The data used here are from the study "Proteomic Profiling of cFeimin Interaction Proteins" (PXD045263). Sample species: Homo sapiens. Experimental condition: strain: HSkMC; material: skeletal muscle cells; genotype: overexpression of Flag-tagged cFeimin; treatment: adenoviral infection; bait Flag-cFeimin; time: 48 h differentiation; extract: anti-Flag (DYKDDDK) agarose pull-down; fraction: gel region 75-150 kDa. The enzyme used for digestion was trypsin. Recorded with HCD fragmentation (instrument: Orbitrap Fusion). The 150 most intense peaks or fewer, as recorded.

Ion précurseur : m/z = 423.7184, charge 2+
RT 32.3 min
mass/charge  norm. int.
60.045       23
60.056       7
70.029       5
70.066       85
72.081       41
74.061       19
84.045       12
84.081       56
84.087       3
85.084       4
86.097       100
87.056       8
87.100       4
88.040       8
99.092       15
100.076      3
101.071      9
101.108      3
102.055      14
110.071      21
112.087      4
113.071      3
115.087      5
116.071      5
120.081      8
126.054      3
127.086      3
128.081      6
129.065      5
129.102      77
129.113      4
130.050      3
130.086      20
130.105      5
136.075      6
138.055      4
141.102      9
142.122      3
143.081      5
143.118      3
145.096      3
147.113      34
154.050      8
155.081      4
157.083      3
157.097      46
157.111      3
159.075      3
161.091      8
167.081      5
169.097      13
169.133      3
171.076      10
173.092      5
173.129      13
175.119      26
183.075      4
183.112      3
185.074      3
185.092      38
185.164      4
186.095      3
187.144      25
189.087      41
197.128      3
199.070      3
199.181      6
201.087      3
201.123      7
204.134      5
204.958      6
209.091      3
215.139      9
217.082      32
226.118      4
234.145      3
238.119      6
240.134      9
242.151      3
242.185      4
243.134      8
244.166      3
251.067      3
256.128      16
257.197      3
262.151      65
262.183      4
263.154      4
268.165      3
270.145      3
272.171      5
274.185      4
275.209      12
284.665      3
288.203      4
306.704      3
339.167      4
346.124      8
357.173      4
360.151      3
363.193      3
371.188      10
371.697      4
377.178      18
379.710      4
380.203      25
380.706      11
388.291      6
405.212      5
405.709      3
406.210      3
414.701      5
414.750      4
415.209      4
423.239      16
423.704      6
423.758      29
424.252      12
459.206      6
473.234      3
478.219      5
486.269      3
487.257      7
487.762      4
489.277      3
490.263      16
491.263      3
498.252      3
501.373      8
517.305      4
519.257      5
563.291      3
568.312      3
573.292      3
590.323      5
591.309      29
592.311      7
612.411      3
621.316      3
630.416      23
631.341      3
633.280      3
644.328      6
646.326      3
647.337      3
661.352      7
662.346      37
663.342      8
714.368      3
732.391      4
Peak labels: 60.045: a1+, 70.066: imm P, 74.061: imm T, 86.097: imm L/I, 87.100: imm L/I isotope, 88.040: imm D, 112.087: imm R-NH3, 129.113: imm R, 157.097: a2+, 167.081: b2-H2O+, 175.119: y1+, 185.092: b2+, 186.095: b2+ isotope, 238.119: b3-H2O+, 256.128: b3+, 380.203: y7++, 380.706: y7++ isotope, 415.209: precursor-NH3++, 573.292: y5-H2O+, 591.309: y5+, 592.311: y5+ isotope, 662.346: y6+
Best candidate: SPAIDSTR, probability 0.99
Modifications: none; Chemical formula: C34H59N11O14; Monoisotopic mass: 845.4243 Da; Precursor mass error: -2.4 ppm; Share of listed intensity explained: 32%; Cleavages seen: 4 of 7; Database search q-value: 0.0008; Residues whose order the peaks leave open: I4-T7